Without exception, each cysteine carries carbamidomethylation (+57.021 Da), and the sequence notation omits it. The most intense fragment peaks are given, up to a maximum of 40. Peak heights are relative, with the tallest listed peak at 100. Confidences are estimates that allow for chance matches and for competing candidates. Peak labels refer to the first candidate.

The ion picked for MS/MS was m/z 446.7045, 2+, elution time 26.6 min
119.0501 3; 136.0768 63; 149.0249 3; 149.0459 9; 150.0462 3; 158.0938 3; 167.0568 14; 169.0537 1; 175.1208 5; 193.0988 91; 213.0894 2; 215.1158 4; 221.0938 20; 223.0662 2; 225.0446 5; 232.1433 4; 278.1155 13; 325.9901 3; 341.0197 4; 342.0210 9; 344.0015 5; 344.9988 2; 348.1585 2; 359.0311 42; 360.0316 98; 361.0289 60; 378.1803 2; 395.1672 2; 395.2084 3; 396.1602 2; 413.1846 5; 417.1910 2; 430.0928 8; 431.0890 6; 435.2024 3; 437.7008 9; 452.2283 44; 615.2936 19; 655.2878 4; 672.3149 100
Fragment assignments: 175.1208 (y1), 232.1433 (y2), 395.2084 (y3), 452.2283 (y4), 615.2936 (y5), 672.3149 (y6), 221.0938 (b2), 278.1155 (b3), 158.0938 (y1-NH3), 215.1158 (y2-NH3), 378.1803 (y3-NH3), 435.2024 (y4-NH3), 655.2878 (y6-NH3), 193.0988 (a2), 437.7008 (prec-H2O^2), 136.0768 (imm. Y)
Match: GYGYGYGR (confidence 0.99)
Calculated mass: 891.3875 Da | Precursor mass error: +7.8 ppm | Protein match: RNA-binding protein 3 (RBM3, P98179) | Location: 124-131 | Taxon: Homo sapiens | Neutral mass: 891.394 Da

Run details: In terms of species, the sample is from Homo sapiens. Fragmentation = HCD.